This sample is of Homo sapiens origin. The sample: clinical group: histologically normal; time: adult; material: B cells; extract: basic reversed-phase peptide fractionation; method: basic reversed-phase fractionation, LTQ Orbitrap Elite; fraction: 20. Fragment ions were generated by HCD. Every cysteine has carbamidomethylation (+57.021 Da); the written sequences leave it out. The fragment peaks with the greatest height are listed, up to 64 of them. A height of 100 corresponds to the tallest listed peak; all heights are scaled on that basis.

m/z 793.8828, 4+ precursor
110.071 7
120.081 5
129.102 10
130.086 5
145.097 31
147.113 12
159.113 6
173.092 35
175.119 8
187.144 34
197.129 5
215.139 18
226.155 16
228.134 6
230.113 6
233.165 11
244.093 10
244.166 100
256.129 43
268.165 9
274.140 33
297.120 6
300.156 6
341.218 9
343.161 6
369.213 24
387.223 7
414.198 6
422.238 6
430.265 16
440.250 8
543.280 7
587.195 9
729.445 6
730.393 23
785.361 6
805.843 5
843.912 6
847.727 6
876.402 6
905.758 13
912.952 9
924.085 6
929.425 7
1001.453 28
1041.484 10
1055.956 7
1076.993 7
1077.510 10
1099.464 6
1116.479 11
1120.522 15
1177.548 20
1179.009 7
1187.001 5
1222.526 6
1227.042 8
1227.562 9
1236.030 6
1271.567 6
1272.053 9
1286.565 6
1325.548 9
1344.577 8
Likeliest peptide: TATLASSSVNSAEEHVASTNEGREPTDSVPK via the M+1 peak
Match confidence: strong, 90%
PTMs: none
Elemental formula: C129H211N39O54
Monoisotopic mass: 3170.4964 Da
Cleavages seen: 13 of 30
From protein: DNA excision repair protein ERCC-5 (ERCC5, P28715)
Protein positions: 443-473
Species: Homo sapiens
Precursor neutral mass: 3171.502 Da (M+1 peak)
Interpreted peaks:
- y2, 244.166
- b3-H2O, 256.129
- b2, 173.092
- internal TL-CO, 187.144
- b3, 274.140
- a2, 145.097
- b4-H2O, 369.213
- y22 2+, 1177.548
- internal TL, 215.139
- y4, 430.265
- y2-H2O, 226.155
- y21 2+, 1120.522
- y1, 147.113
- y19 2+, 1041.484
- internal NE, 244.093
- y1-H2O, 129.102
- b5-H2O, 440.250
- y10 2+, 543.280
- b4, 387.223
- y20 2+, 1076.993
- Imm-H, 110.071
- y16 2+, 843.912
- y22 3+, 785.361
- b26 3+, 876.402
- internal VP, 197.129
- y1-NH3, 130.086